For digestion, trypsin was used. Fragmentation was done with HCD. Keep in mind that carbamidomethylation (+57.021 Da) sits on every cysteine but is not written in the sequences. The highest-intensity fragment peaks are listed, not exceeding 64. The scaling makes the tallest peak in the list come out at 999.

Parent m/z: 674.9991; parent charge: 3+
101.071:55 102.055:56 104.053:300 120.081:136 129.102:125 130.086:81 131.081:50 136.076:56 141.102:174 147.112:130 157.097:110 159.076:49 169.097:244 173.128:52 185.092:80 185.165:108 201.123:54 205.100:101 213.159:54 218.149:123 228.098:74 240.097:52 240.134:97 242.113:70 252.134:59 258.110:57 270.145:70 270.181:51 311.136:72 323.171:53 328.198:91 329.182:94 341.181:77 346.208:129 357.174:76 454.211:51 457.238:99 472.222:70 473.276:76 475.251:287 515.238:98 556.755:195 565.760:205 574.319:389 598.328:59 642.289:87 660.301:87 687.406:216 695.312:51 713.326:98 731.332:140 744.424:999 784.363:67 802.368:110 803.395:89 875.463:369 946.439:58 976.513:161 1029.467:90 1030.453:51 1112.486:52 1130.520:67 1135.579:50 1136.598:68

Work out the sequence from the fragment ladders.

The precursor at m/z 674.9991 with charge 3+ has a neutral mass of 2021.975 Da.

y series read C-terminus first; origin at water plus a proton (19.018):
y1 147.112: +128.094 = K
y2 218.149: +71.037 = A
y3 346.208: +128.059 = Q
y4 475.251: +129.043 = E
y5 574.319: +99.068 = V
y6 687.406: +113.087 = L/I
y7 744.424: +57.018 = G
y8 875.463: +131.039 = M
y9 976.513: +101.050 = T
Interval from the last y ion to the full peptide (MH+): 1046.47 = an unresolved gap

b fragments, read from the N-terminus, starting with one proton (1.007):
b2 169.097: +168.090 = a gap that could be A + P
b3 240.134: +71.037 = A
b4 341.181: +101.047 = T
b5 472.222: +131.041 = M
b7 660.301: +188.079 = a gap that could be G + M, or S + T
b8 731.332: +71.031 = A
b9 802.368: +71.036 = A

Across the two ladders, b 802.368 to the complement of y 976.513: 245.11 = an unresolved gap

Sequence with mass gaps: [168.090 Da]ATM[188.079 Da]AA[245.11 Da]TMGLVEQAK. Each L may be isoleucine.

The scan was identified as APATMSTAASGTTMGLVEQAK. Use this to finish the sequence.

168.090 = AP (calculated 168.090)
188.079 = ST (calculated 188.080)
245.11 = SGT (calculated 245.101)
Calculated mass 2021.976 Da; observed 2021.975 Da.

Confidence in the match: 99%
Annotated peaks: 101.071 imm(Q); 102.055 imm(E); 104.053 imm(M); 129.102 y1-H2O; 130.086 y1-NH3; 131.081 int(AS-CO); 141.102 a2; 147.112 y1; 159.076 int(AS); 169.097 b2; 185.165 int(LV-CO); 201.123 y2-NH3; 213.159 int(LV); 218.149 y2; 240.097 int(EQ-H2O); 240.134 b3; 252.134 int(PAT-H2O); 258.110 int(EQ); 270.145 int(PAT); 270.181 int(GLV); 323.171 b4-H2O; 328.198 y3-H2O; 329.182 y3-NH3; 341.181 b4; 346.208 y3; 357.174 int(VEQ); 454.211 b5-H2O; 457.238 y4-H2O; 472.222 b5; 475.251 y4; 574.319 y5; 642.289 b7-H2O; 660.301 b7; 687.406 y6; 713.326 b8-H2O; 731.332 b8; 744.424 y7; 784.363 b9-H2O; 802.368 b9; 875.463 y8; 976.513 y9; 1029.467 b12-H2O; 1130.520 b13-H2O